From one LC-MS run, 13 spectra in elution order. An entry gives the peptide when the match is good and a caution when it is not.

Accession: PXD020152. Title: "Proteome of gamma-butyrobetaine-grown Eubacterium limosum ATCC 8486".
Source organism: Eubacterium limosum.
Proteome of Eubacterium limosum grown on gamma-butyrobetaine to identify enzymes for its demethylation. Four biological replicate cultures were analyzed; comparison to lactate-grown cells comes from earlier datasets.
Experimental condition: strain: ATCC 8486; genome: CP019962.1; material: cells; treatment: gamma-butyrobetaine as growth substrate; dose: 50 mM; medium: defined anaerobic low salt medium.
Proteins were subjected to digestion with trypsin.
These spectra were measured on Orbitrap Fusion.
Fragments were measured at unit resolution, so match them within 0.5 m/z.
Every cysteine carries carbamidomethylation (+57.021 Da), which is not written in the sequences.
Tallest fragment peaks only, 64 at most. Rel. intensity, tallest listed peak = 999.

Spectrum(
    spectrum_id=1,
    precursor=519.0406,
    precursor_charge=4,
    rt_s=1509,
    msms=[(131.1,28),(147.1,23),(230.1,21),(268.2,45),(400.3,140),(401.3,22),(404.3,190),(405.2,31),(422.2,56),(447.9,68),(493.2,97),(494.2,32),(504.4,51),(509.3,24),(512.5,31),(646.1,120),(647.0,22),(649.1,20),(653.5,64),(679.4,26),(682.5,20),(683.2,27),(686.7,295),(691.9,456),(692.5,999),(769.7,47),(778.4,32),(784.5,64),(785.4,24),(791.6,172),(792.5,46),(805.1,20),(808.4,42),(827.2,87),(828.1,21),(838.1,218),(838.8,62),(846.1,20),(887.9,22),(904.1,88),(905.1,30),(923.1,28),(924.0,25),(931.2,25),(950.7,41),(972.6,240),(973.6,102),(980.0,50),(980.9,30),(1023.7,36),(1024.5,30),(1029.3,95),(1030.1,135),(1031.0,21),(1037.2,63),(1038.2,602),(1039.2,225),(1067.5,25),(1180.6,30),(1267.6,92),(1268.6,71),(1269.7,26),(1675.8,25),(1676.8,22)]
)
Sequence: unidentified

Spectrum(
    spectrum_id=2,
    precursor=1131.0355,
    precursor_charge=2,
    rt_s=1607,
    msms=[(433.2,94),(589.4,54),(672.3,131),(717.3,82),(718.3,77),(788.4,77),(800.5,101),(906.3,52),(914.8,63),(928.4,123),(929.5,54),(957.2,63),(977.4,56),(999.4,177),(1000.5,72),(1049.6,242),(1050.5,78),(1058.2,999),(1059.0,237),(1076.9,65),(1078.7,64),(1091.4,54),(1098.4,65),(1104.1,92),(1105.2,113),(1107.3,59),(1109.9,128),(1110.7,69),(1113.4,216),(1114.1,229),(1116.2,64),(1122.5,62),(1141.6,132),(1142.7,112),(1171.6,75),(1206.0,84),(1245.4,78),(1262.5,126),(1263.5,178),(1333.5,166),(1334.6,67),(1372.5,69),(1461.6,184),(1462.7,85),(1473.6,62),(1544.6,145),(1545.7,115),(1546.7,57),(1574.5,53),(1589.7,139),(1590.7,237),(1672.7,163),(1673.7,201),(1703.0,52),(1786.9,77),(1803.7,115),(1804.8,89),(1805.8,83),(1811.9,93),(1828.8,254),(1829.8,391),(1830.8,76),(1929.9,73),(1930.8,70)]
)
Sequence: VGDSVTLQQAGDNSTAQGVTNAQ (prob. 0.99)
Precursor mass error: -0.1 ppm
Intensity explained: 40%
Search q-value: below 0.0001
Fragment ions: y4 433.2, y6 589.4, b7 672.3, y7 717.3, y8 788.4, b8 800.5, b9 928.4, b9 M+1 929.5, b10 999.4, b10 M+1 1000.5, b12 1171.6, y13-NH3 1245.4, y13 1262.5, y14 1333.5, y14 M+1 1334.6, b14 1372.5, y15 1461.6, y15 M+1 1462.7, b15 1473.6, b16 1544.6, b16 M+1 1545.7, y16 1589.7, b17 1672.7, b17 M+1 1673.7, y18 1803.7, y18 M+1 1804.8, b19 1828.8, b20 1929.9, b20 M+1 1930.8

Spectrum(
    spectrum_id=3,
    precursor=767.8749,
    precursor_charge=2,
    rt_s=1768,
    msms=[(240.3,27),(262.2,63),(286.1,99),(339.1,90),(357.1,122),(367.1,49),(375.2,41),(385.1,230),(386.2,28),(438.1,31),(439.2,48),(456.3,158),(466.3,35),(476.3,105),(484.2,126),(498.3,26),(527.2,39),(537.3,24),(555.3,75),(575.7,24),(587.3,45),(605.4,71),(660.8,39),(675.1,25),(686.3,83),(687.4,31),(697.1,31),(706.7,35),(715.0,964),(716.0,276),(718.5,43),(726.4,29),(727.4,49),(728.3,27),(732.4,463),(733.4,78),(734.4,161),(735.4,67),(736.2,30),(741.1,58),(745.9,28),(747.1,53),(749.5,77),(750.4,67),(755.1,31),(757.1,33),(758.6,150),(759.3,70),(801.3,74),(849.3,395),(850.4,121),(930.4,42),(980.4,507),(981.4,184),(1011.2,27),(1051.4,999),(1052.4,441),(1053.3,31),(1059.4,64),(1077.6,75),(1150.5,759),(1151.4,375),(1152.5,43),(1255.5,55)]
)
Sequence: unidentified

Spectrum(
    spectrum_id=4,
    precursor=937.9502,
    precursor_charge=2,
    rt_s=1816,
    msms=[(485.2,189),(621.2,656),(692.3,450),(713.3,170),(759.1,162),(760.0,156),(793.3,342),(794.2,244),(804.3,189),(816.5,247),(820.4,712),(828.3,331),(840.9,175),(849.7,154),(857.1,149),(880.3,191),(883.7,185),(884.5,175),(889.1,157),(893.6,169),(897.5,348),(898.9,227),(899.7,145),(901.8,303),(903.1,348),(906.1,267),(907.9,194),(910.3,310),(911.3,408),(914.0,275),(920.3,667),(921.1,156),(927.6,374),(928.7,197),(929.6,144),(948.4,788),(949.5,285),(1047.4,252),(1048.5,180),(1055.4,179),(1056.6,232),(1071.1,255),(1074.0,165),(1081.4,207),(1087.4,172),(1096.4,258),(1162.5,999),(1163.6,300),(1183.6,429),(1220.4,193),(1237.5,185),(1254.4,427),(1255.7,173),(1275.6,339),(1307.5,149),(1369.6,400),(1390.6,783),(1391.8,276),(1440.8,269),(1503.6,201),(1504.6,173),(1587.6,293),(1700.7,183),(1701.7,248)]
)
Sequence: NEQIDLDVQQADAM(ox)LR (prob. 0.99)
Precursor mass error: +1.0 ppm
Intensity explained: 51%
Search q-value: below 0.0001
Fragment ions: b4 485.2, y5 621.2, y6 692.3, b6 713.3, y14 2+ 816.5, y7 820.4, b7 828.3, y8 948.4, y8 M+1 949.5, y9 1047.4, y9 M+1 1048.5, b9 1055.4, y10 1162.5, y10 M+1 1163.6, b10 1183.6, b11-NH3 1237.5, b11 1254.4, y11 1275.6, b12 1369.6, y12 1390.6, y12 M+1 1391.8, y13 1503.6, y13 M+1 1504.6, b14 1587.6, b15 1700.7

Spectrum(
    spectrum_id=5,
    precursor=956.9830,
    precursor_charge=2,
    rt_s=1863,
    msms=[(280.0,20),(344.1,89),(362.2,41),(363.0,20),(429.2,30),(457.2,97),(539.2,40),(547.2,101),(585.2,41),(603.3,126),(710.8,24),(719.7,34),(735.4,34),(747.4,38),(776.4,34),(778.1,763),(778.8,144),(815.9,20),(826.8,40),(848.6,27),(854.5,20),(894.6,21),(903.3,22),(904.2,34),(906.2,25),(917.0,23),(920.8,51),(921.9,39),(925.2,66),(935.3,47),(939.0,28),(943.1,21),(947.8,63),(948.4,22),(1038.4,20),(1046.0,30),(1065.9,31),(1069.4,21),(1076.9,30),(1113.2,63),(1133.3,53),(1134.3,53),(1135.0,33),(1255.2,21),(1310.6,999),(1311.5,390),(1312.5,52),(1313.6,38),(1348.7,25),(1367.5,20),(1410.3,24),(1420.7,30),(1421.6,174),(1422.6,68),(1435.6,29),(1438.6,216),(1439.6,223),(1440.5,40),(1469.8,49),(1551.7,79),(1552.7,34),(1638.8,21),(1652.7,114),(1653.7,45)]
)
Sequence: M(ox)ITIQPYDSTSISAIEK (prob. 0.99)
Precursor mass error: +0.8 ppm
Intensity explained: 58%
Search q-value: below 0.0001
Fragment ions: b3-H2O 344.1, b3 362.2, b4-H2O 457.2, y5 547.2, b5-H2O 585.2, b5 603.3, y13 2+ 719.7, y7 747.4, y14 2+ 776.4, y15 2+ 826.8, y12 1310.6, y12 M+1 1311.5, b12-H2O 1348.7, y13-H2O 1420.7, y13-NH3 1421.6, y13-NH3 M+1 1422.6, b13-H2O 1435.6, y13 1438.6, y13 M+1 1439.6, y14 1551.7, y14 M+1 1552.7, y15 1652.7, y15 M+1 1653.7

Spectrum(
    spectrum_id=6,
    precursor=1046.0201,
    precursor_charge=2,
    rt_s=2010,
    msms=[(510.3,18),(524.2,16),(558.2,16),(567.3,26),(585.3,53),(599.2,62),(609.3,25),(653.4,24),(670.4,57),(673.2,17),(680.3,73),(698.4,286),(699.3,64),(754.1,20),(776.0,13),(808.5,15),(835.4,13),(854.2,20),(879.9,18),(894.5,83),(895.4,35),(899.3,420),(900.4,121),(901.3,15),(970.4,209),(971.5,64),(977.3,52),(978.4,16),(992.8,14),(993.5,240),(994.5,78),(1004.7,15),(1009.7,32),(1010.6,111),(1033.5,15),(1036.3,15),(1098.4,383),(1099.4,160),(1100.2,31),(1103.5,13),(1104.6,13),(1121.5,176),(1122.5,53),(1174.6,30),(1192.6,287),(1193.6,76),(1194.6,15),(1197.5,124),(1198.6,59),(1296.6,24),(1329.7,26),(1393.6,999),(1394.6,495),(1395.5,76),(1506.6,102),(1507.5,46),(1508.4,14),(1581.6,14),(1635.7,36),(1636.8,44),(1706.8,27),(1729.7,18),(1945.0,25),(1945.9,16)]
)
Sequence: GVDIAELPVVGAAPEYM(ox)SEK (prob. 0.99)
Precursor mass error: +0.7 ppm
Intensity explained: 88%
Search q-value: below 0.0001
Fragment ions: b6-H2O 567.3, b6 585.3, y11 2+ 599.2, a7 670.4, y5 673.2, b7-H2O 680.3, b7 698.4, b7 M+1 699.3, y14 2+ 754.1, b9 894.5, b9 M+1 895.4, y7 899.3, y7 M+1 900.4, y8 970.4, y8 M+1 971.5, b10 993.5, b10 M+1 994.5, y10 1098.4, y10 M+1 1099.4, b12-H2O 1103.5, b12 1121.5, b12 M+1 1122.5, b13-H2O 1174.6, b13 1192.6, b13 M+1 1193.6, y11 1197.5, y11 M+1 1198.6, y12 1296.6, y13 1393.6, y13 M+1 1394.6, y14 1506.6, y14 M+1 1507.5, y15 1635.7, y15 M+1 1636.8, y16 1706.8, b19 1945.0, b19 M+1 1945.9

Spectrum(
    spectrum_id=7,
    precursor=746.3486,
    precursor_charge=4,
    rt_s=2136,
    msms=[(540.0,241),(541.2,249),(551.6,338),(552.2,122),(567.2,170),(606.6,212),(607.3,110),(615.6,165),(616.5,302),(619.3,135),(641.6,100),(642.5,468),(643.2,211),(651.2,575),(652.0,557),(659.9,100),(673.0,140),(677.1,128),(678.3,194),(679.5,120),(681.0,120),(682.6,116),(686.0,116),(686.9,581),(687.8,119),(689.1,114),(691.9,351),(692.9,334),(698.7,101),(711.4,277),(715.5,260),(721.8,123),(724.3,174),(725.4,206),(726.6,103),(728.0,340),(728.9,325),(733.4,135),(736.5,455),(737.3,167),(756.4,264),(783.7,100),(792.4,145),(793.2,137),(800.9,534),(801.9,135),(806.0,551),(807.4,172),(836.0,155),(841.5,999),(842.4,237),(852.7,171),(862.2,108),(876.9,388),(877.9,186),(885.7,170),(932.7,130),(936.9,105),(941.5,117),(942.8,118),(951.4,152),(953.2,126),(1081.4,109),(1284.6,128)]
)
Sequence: SASAYETEELMAVEVAAEPAAENSPM(ox)LR (prob. 0.90)
Precursor mass error: +0.6 ppm
Intensity explained: 33%
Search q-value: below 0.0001
Fragment ions: y10 2+ 551.6, y5 619.3, y13 2+ 686.9, y6 733.4, y14 2+ 736.5, b14 2+ 756.4, y15 2+ 800.9, b15 2+ 806.0, b16 2+ 841.5, y7 862.2, b17 2+ 876.9, b18 2+ 941.5, b10 1081.4, y12-NH3 1284.6

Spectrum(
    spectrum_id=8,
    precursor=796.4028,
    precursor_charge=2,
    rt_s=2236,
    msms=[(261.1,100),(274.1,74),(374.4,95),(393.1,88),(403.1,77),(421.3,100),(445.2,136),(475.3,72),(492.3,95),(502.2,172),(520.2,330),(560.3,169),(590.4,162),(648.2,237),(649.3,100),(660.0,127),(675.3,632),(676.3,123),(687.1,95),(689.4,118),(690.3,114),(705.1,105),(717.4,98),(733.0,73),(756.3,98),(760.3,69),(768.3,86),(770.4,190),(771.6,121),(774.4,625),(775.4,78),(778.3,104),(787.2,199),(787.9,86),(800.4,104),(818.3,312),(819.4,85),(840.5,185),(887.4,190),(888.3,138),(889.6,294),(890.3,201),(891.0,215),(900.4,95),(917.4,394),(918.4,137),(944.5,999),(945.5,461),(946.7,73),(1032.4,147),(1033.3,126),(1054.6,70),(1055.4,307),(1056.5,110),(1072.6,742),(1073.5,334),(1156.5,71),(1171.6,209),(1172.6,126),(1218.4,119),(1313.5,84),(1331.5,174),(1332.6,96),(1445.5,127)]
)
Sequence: SADFVQGLVDDALNK (prob. 0.99)
Precursor mass error: +1.3 ppm
Intensity explained: 73%
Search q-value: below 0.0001
Fragment ions: y2 261.1, b3 274.1, a4 393.1, b4-H2O 403.1, y4 445.2, a5 492.3, b5-H2O 502.2, b5 520.2, y5 560.3, b6 648.2, b6 M+1 649.3, y12 2+ 660.0, y6 675.3, y6 M+1 676.3, b7 705.1, y13 2+ 717.4, y7 774.4, y7 M+1 775.4, precursor-H2O 2+ 787.2, b8-H2O 800.4, b8 818.3, b8 M+1 819.4, y8 887.4, y8 M+1 888.3, b9-NH3 900.4, b9 917.4, b9 M+1 918.4, y9 944.5, y9 M+1 945.5, b10 1032.4, y10-H2O 1054.6, y10 1072.6, y10 M+1 1073.5, y11 1171.6, y11 M+1 1172.6, b12 1218.4, b13-H2O 1313.5, b13 1331.5, b13 M+1 1332.6, b14 1445.5

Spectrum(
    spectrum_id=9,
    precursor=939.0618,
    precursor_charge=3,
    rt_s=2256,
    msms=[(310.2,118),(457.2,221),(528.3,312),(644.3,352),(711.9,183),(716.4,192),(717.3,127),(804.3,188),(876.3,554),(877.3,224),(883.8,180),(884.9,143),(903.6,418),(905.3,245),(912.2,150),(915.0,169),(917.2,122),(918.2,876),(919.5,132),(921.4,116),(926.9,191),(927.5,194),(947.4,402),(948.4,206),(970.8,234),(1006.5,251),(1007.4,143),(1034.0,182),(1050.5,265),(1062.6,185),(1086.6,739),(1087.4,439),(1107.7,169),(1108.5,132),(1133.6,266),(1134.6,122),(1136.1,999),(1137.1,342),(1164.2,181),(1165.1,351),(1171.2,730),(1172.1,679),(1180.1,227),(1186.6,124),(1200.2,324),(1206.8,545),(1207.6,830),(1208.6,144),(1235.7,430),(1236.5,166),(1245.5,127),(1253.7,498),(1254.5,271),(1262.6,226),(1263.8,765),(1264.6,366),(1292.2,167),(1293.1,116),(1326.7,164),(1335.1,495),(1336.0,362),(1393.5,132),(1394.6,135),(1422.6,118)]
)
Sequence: VTDQSLCMNCLACEWACSTAFYK (prob. 0.99)
Precursor mass error: +2.0 ppm
Intensity explained: 40%
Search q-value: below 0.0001
Fragment ions: y2 310.2, y3 457.2, y4 528.3, b6 644.3, y11 2+ 711.9, y6 716.4, b7 or y13 2+ 804.3, y7 876.3, y7 M+1 877.3, y14 2+ 883.8, y8 947.4, y8 M+1 948.4, y16 2+ 1006.5, b17 2+ 1050.5, y17 2+ 1086.6, y9 1133.6, y9 M+1 1134.6, b20-H2O 2+ 1171.2, b20 2+ 1180.1, y19 2+ 1186.6, y10-NH3 1245.5, b21 2+ 1253.7, y10 1262.6, b22 2+ 1335.1, b12 1393.5, b12 M+1 1394.6, y11 1422.6

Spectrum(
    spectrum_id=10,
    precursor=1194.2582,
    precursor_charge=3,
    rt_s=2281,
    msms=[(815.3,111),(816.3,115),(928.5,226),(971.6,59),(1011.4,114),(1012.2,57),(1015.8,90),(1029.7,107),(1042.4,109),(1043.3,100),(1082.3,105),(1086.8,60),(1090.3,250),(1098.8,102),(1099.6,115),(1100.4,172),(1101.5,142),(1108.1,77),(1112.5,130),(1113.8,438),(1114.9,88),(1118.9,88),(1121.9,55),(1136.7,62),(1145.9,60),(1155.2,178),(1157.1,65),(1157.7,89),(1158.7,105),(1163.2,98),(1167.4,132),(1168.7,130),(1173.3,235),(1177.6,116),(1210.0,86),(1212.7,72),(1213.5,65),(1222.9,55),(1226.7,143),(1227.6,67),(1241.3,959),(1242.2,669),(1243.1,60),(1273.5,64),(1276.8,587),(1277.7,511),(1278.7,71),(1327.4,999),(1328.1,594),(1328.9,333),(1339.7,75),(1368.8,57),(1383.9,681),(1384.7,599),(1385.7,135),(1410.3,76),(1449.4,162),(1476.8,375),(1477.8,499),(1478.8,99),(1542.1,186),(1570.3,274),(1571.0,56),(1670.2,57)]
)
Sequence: IEAEGEGEITAGDIITDADVEILNPDM(ox)HIATLAK (prob. 0.90)
Precursor mass error: +0.7 ppm
Intensity explained: 44%
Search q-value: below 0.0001
Fragment ions: b8 815.3, b9 928.5, b10-H2O 1011.4, b10-H2O M+1 1012.2, y19 2+ 1042.4, y20 2+ 1098.8, b11 1100.4, b11 M+1 1101.5, y32 3+ 1113.8, b22 2+ 1121.9, y21 2+ 1155.2, y22 2+ 1212.7, y11 1226.7, y11 M+1 1227.6, y23 2+ 1241.3, y24 2+ 1276.8, y25 2+ 1327.4, y12 1339.7, y26 2+ 1383.9, y28 2+ 1476.8

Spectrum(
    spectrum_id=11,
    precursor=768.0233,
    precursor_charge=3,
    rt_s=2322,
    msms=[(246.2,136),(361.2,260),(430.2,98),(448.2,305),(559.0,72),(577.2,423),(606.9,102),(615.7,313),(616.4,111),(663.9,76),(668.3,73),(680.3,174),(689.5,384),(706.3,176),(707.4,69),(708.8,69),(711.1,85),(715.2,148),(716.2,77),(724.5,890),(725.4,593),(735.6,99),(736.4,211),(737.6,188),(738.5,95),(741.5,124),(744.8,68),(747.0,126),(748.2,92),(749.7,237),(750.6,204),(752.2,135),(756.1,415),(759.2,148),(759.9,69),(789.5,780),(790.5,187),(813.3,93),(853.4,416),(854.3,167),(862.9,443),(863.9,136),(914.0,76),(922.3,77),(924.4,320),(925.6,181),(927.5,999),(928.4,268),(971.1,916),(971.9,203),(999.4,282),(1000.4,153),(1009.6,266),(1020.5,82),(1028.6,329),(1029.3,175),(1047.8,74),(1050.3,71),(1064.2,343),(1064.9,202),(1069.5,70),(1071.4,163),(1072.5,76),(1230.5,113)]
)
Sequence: no reliable match

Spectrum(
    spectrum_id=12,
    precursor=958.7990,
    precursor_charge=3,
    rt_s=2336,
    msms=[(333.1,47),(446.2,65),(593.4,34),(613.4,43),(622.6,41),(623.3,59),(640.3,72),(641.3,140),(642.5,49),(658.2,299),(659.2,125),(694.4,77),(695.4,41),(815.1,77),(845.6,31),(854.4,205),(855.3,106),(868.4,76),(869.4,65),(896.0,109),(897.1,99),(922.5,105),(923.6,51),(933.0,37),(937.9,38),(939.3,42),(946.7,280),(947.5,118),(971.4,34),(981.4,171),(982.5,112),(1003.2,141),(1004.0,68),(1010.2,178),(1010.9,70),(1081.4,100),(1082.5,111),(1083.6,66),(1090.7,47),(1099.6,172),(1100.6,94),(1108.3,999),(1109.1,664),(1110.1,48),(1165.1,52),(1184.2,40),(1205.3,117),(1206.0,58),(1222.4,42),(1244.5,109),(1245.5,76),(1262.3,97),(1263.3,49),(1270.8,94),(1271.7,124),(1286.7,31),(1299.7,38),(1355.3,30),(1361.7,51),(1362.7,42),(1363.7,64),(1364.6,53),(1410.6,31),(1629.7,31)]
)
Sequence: no confident match

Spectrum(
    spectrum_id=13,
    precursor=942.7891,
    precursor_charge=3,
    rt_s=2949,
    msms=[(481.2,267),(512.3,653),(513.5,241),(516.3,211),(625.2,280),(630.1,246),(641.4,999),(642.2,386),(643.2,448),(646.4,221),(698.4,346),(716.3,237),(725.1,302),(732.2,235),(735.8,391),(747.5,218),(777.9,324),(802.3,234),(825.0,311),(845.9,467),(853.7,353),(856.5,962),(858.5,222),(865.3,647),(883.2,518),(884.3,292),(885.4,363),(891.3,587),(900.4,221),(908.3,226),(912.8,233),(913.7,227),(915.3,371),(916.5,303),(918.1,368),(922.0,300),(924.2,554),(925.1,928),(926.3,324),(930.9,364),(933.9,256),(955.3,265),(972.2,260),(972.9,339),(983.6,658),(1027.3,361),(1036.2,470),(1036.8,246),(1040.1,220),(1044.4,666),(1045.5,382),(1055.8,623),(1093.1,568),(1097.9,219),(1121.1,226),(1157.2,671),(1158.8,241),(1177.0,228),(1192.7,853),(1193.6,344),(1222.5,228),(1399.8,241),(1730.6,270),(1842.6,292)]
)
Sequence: no peptide assigned